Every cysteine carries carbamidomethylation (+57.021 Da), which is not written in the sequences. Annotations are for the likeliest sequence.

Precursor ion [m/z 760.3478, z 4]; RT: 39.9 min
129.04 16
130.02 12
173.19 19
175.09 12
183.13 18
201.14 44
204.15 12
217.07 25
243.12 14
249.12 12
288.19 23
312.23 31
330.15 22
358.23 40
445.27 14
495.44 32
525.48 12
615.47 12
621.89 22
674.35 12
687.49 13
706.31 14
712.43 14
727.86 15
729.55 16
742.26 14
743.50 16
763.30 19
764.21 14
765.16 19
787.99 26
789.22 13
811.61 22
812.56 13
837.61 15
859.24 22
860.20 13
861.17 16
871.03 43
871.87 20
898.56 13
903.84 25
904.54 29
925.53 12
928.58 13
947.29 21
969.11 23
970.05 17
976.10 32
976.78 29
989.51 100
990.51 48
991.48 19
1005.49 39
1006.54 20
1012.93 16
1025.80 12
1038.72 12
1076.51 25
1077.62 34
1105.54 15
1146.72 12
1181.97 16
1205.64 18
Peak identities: 129.04 -> y1-H2O, 173.19 -> a2, 183.13 -> b2-H2O, 201.14 -> b2, 204.15 -> y2, 243.12 -> y3-H2O, 312.23 -> b3-H2O, 330.15 -> b3, 358.23 -> y4, 445.27 -> y5, 495.44 -> y10^2, 706.31 -> y7, 763.30 -> y8, 859.24 -> y17^2, 871.03 -> y25^3, 976.10 -> y28^3, 989.51 -> y10, 990.51 -> y10 M+1, 1012.93 -> y20^2, 1025.80 -> b19^2, 1077.62 -> y21^2, 1181.97 -> y23^2
Ranking: {"ISEVTFAHELGHGFGSQHDPEGTCSPGGK": "secure, 99%"}
Mods: only the fixed ones
Theoretical neutral mass: 3037.3624 Da
Precursor error: -0.1 ppm
Share of listed intensity explained: 45%
Bonds covered: 14 of 28
Protein match: ADAM10 endopeptidase (A0A913XV00)
Residues: 354-382

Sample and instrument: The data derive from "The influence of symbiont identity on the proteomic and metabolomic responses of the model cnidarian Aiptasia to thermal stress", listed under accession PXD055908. The sample originates from Exaiptasia diaphana. Sample conditions: material: host tissue fraction (symbionts removed). Peptides were generated by digestion with trypsin. Fragmentation by HCD; spectra measured on Orbitrap Fusion Lumos. MS2 resolution: low (0.5 m/z tolerance).